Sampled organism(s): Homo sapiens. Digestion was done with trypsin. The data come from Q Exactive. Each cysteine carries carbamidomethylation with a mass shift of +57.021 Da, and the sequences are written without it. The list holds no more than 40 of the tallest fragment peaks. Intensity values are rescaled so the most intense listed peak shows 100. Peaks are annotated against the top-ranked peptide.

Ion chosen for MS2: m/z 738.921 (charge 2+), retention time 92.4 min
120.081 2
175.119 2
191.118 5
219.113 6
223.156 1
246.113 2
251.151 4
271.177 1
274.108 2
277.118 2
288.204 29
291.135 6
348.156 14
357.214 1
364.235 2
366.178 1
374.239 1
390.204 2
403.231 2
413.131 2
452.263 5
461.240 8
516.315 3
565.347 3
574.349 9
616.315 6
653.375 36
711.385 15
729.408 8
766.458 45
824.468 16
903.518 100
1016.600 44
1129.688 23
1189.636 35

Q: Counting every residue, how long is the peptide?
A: Length: 12 residues.

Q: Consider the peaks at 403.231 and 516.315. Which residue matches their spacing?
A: The spacing comes out at 113.084. That corresponds to leucine or isoleucine (L/I), residue mass 113.084.

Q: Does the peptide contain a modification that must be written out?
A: No, nothing to report.

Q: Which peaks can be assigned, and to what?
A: 903.518 (y7), 766.458 (y6), 1016.600 (y8), 653.375 (y5), 1189.636 (b10), 288.204 (y2), 1129.688 (y9), 824.468 (b7), 711.385 (b6), 348.156 (b3), 461.240 (b4), 219.113 (b2), 452.263 (y7 2+), 191.118 (a2), 251.151 (internal LH), 565.347 (y9 2+), 516.315 (y4), 175.119 (y1), 364.235 (internal LLH), 403.231 (y3), 120.081 (imm. F), 277.118 (internal FE), 390.204 (internal FEL), 366.178 (internal HLD), 223.156 (internal LH-CO), 271.177 (y2-NH3)

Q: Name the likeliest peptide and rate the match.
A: AFELLHLHLDLR
Est. probability: 99%

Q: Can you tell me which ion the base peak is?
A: m/z 903.518, ion y7, the last 7 residues (HLHLDLR), charge 1+.

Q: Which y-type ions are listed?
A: y1, y2, y3, y4, y5, y6, y7, y8 and y9.